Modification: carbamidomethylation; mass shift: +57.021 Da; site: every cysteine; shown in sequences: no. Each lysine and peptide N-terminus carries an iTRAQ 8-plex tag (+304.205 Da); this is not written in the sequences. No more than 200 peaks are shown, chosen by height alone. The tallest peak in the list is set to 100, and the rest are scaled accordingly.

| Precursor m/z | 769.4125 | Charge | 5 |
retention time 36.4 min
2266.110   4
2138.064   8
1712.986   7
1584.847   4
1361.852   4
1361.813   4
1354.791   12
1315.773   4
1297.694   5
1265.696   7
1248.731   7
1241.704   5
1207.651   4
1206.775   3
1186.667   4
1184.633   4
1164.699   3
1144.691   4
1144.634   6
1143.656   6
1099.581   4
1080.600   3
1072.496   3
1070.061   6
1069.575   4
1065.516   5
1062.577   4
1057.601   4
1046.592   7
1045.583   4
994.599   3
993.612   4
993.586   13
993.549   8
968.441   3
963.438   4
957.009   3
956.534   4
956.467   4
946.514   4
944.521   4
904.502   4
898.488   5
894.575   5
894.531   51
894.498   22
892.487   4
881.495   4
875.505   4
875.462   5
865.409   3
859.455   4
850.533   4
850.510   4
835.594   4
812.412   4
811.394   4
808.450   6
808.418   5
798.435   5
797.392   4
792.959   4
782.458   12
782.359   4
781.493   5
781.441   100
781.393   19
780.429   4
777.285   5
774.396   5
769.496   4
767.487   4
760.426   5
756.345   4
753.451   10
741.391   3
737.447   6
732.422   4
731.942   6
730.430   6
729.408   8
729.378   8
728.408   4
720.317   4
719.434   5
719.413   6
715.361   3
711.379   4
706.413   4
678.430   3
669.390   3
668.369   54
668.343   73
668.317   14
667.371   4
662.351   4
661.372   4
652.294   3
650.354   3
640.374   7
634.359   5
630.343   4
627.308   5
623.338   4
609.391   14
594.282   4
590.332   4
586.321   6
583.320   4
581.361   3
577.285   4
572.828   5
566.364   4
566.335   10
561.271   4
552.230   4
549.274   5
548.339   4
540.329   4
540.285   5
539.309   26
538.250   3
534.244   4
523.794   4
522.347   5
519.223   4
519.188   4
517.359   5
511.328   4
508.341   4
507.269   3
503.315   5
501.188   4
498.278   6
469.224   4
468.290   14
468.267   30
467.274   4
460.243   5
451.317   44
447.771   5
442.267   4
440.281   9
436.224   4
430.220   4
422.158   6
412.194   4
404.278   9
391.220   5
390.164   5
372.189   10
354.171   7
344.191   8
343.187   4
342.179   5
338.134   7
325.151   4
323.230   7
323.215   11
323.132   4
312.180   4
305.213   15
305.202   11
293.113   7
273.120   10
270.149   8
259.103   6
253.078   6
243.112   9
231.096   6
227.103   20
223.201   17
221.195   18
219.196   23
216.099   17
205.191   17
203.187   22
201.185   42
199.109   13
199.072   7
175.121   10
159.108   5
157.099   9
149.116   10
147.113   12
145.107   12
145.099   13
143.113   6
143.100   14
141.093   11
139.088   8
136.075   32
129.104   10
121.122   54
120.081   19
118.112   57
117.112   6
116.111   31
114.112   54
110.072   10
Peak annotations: 451.317 = y1 +K | 566.335 = y2 +D | 729.408 = y3 +Y | 581.361 = y4(2+) +K | 1248.731 = y5 +S | 1361.813 = y6 +I | 2138.064 = y12 | 468.267 = b1 +Y | 539.309 = b2 +A | 668.369 = b3 +E | 781.441 = b4 +L | 894.531 = b5 +L | 993.586 = b6 +V | 1080.600 = b7 +S | 1265.696 = b9 +QG | 548.339 = y2-H2O | 711.379 = y3-H2O | 1144.691 = y4-NH3 | 650.354 = b3-H2O | 440.281 = a1 | 273.120 = internal SQG | 390.164 = internal PEY | 777.285 = internal PEYEEE | 136.075 = immonium Y | 305.213 = intact tag | 114.112 = tag reporter | 116.111 = tag reporter | 117.112 = tag reporter | 118.112 = tag reporter | 121.122 = tag reporter
Best match: YAELLVSQGVVNQPEYEEEISKYDK 0.90
Mods: only the fixed ones | Theoretical neutral mass: 3842.0394 Da | Precursor mass error: -3.4 ppm | Matched intensity: 36% | From protein: 2-oxoglutarate dehydrogenase complex component E1 (OGDH, A0ABI7XWC9) | Protein positions: 732-756 | Organism: Felis catus | Precursor neutral mass: 3842.026 Da | Residues whose order the peaks leave open: Q8-G9, V10-Q13, P14-E19

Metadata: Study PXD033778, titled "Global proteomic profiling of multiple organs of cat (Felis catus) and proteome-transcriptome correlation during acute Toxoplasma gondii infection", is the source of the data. This one is from Felis catus. The sample: time: 7 days post-infection. Digestion enzyme: trypsin. MS used: TripleTOF 5600.